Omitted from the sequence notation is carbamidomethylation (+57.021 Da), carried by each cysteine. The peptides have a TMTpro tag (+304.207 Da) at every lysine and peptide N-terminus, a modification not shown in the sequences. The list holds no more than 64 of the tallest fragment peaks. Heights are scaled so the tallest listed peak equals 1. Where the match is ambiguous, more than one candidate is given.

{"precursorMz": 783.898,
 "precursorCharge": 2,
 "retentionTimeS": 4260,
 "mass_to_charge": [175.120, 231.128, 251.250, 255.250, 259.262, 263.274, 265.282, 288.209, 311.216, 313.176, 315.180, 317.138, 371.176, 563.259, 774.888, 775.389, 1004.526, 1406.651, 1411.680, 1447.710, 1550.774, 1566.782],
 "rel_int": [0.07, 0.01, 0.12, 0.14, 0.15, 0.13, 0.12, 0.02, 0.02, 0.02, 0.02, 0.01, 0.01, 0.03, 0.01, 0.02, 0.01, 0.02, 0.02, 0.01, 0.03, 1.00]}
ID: QNASALDCDLR
P(correct): 0.60
Alternatives: other 0.40
Measured neutral mass: 1565.781 Da
Fragment ions:
y1 175.120
y4 563.259
b7 1004.526
precursor-18^2+ 774.888
precursor-17^2+ 775.389
precursor 1566.782

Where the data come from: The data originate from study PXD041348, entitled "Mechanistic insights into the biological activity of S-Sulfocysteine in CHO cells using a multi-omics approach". Sample from Cricetulus griseus. Experimental condition: run type: fraction series; strain: CHO-K1 GS; material: cells; extract: tryptic peptides, high pH reversed-phase fraction; fraction: fraction 1. The protease here was trypsin. Acquisition instrument: timsTOF Pro.